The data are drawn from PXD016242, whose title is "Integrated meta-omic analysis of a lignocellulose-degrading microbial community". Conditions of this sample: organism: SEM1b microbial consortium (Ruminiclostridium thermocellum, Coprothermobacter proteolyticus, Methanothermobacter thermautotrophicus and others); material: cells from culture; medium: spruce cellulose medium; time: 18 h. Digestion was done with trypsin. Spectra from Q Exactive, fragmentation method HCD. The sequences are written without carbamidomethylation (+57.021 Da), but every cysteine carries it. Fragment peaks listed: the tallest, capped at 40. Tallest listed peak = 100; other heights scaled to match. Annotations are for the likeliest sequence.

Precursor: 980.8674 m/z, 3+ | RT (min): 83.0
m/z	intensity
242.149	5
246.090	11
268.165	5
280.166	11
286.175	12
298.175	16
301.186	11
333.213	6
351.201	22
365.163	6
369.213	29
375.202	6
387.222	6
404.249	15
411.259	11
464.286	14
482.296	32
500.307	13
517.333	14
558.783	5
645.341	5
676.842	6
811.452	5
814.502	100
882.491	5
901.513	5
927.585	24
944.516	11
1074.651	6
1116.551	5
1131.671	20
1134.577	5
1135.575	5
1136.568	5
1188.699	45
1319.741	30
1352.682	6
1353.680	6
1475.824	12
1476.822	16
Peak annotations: 814.502 -> y8 | 1188.699 -> y12 | 482.296 -> b5-H2O | 1319.741 -> y13 | 369.213 -> b4-H2O | 927.585 -> y9 | 1131.671 -> y11 | 298.175 -> internal IPS | 1476.822 -> y15 M+1 | 404.249 -> y4 | 517.333 -> y5 | 500.307 -> b5 | 1475.824 -> y15 | 286.175 -> b3 | 246.090 -> internal MGG | 280.166 -> internal IPS-H2O | 411.259 -> internal IPSI | 1353.680 -> b13 M+1 | 387.222 -> b4 | 1074.651 -> y10 | 1352.682 -> b13 | 333.213 -> y3 | 375.202 -> internal GGFI | 1135.575 -> b11 M+1 | 811.452 -> b8-H2O | 242.149 -> internal ALG | 268.165 -> b3-H2O | 882.491 -> b9-H2O | 1134.577 -> b11 | 1116.551 -> b11-H2O
Best hit: ALTTITDLASM[Oxidation]FALGVMGGFIPSILASVK (0.99)
Modifications: oxidation on M11; Calculated mass: 2939.5752 Da; Matched intensity: 84%; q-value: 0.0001; Neutral mass: 2939.580 Da; Residues the ladder does not order: A1-T3, T6-M11, F12-A13, G15-V16, P22-I24, S27-K29